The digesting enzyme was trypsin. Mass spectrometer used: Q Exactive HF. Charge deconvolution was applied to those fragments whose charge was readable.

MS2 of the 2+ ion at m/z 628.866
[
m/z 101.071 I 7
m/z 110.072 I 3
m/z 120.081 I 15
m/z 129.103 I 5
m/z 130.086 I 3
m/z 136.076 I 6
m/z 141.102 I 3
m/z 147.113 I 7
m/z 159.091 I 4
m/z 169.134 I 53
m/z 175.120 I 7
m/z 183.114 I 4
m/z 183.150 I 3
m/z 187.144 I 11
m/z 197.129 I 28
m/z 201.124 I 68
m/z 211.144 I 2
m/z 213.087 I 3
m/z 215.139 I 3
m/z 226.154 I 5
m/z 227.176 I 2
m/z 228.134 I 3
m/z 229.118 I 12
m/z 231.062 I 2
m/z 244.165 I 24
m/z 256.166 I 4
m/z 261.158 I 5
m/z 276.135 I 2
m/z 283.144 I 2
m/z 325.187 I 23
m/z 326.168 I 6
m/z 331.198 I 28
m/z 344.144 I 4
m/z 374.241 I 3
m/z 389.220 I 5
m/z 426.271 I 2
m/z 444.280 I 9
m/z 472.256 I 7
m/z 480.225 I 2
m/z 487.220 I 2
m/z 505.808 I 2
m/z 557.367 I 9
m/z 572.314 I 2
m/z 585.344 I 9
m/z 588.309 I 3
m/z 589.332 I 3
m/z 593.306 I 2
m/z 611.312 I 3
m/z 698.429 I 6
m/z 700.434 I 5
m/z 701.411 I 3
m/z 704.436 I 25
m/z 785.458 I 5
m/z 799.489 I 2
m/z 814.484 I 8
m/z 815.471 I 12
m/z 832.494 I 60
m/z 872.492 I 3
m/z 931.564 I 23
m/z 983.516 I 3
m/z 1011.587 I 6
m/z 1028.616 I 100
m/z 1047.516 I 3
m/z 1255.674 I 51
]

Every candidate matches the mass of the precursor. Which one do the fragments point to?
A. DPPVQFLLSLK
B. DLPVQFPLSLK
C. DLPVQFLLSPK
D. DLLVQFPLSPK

Answer: C
Matched b and y fragment ions: 2 for A, 8 for B, 11 for C and 6 for D.

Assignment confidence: 0.99
Identified fragments:
  101.071 Q immonium
  120.081 F immonium
  129.103 y1-H2O
  130.086 y1-NH3
  147.113 y1
  169.134 PV-CO internal
  183.150 LP-CO internal
  197.129 PV internal
  201.124 a2
  211.144 LP internal
  226.154 y2-H2O
  227.176 LL internal
  228.134 VQ internal
  229.118 b2
  244.165 y2
  261.158 FL internal
  276.135 QF internal
  325.187 PVQ internal
  326.168 b3
  331.198 y3
  374.241 FLL internal
  389.220 QFL internal
  426.271 y4-H2O
  444.280 y4
  472.256 PVQF internal
  505.808 y9-H2O++
  557.367 y5
  585.344 PVQFL internal
  704.436 y6
  814.484 y7-H2O
  815.471 y7-NH3
  832.494 y7
  931.564 y8
  1011.587 y9-NH3
  1028.616 y9